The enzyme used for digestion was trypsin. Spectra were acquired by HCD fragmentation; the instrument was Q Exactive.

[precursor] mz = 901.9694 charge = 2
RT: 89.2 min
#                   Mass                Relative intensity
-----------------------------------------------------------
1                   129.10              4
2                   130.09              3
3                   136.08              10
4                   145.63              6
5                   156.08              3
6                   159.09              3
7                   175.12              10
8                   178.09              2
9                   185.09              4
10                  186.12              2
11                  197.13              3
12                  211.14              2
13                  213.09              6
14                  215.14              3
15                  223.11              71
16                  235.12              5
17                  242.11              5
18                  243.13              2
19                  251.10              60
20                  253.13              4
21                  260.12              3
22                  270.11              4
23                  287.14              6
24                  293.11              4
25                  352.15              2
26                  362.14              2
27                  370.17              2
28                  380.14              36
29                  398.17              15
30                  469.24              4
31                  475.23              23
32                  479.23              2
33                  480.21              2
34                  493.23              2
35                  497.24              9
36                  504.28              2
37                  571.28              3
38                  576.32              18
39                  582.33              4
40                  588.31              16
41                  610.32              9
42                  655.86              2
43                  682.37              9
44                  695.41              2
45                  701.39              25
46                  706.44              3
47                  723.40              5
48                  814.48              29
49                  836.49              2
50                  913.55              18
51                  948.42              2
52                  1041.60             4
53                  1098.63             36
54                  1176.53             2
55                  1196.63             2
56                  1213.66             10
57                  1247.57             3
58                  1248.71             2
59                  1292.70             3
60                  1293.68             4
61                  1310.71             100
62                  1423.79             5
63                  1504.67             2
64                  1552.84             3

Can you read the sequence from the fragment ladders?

For the precursor at m/z 901.9694 in charge state 2+, the neutral mass is 1801.924 Da.

The y series goes from the C-terminus, and its starting value is water plus a proton (19.018):
y1 175.12: +156.10 = R
y? 475.23: +300.11 = perhaps H + Y, or N + W (order unknown)
y? 588.31: +113.08 = L/I
y? 701.39: +113.08 = L/I
y? 814.48: +113.09 = L/I
y? 913.55: +99.07 = V
y? 1041.60: +128.05 = Q
y? 1098.63: +57.03 = G
y? 1213.66: +115.03 = D
y? 1310.71: +97.05 = P
y? 1423.79: +113.08 = L/I
y? 1552.84: +129.05 = E
The whole peptide (MH+) lies 250.09 above the last y ion, matching perhaps S + Y (order unknown)

b series read N-terminus first; origin at a proton (1.007):
b2 251.10: +250.09 = perhaps S + Y (order unknown)
b3 380.14: +129.04 = E
b4 493.23: +113.09 = L/I

Reading, N- to C-terminus: {250.09}ELPDGQVLLL{300.11}R (unresolved stretches are given as masses). Mass does not tell L from I, so L stands for either.

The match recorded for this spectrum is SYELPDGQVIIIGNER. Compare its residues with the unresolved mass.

- SY: calculated 250.095, observed 250.09
- GNE: calculated 300.107, observed 300.11
Peptide mass: 1801.921 Da (calculated).

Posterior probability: 99%
Assignments: 136.08: imm. Y | 175.12: y1+ | 185.09: internal PD-CO | 211.14: internal LP | 213.09: internal PD | 215.14: internal EL-CO | 223.11: a2+ | 243.13: internal EL | 251.10: b2+ | 270.11: internal PDG | 287.14: y2-NH3+ | 293.11: internal YE | 352.15: a3+ | 362.14: b3-H2O+ | 380.14: b3+ | 398.17: internal PDGQ | 475.23: y4+ | 493.23: b4+ | 497.24: internal PDGQV | 571.28: y5-NH3+ | 588.31: y5+ | 610.32: internal PDGQVI | 655.86: y12++ | 701.39: y6+ | 814.48: y7+ | 913.55: y8+ | 1041.60: y9+ | 1098.63: y10+ | 1196.63: y11-NH3+ | 1213.66: y11+ | 1292.70: y12-H2O+ | 1293.68: y12-NH3+ | 1310.71: y12+ | 1423.79: y13+ | 1552.84: y14+